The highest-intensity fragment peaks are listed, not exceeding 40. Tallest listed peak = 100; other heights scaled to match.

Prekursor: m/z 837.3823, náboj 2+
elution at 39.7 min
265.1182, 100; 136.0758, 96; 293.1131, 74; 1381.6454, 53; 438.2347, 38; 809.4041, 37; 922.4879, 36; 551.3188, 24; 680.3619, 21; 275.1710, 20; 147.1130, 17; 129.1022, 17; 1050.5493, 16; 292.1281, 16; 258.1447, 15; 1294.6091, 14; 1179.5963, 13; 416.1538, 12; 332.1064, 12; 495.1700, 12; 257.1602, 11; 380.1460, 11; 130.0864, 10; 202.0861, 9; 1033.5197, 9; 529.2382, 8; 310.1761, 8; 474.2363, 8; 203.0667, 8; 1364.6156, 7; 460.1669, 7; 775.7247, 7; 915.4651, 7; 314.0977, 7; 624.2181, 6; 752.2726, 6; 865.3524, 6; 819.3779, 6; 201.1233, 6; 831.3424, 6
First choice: YESDEQLEELYQK (high, 99%)
Elemental formula: C73H108N16O29
Theoretical neutral mass: 1672.7468 Da
Precursor error: +1.9 ppm
Share of listed intensity explained: 90%
Bonds covered: 11 of 12
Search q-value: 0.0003
Precursor neutral mass: 1672.750 Da
Order taken from the database: Y1-E2
Peak assignments: 265.1182 a2 | 136.0758 immonium Y | 293.1131 b2 | 1381.6454 y11 | 438.2347 y3 | 809.4041 y6 | 922.4879 y7 | 551.3188 y4 | 680.3619 y5 | 275.1710 y2 | 147.1130 y1 | 129.1022 y1-18 | 1050.5493 y8 | 292.1281 YQ internal | 258.1447 y2-17 | 1294.6091 y10 | 1179.5963 y9 | 332.1064 ESD internal | 495.1700 b4 | 257.1602 y2-18 | 380.1460 b3 | 130.0864 y1-17 | 1033.5197 y8-17 | 203.0667 SD internal | 1364.6156 y11-17 | 460.1669 SDEQ internal | 314.0977 ESD-18 internal | 624.2181 b5 | 752.2726 b6 | 865.3524 b7

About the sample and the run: Sample source (organism): Psylliodes chrysocephalus. Sample conditions: material: whole body, adult females (pool of 4). Peptides were generated by digestion with trypsin. MS instrument: Q Exactive | fragmentation: HCD.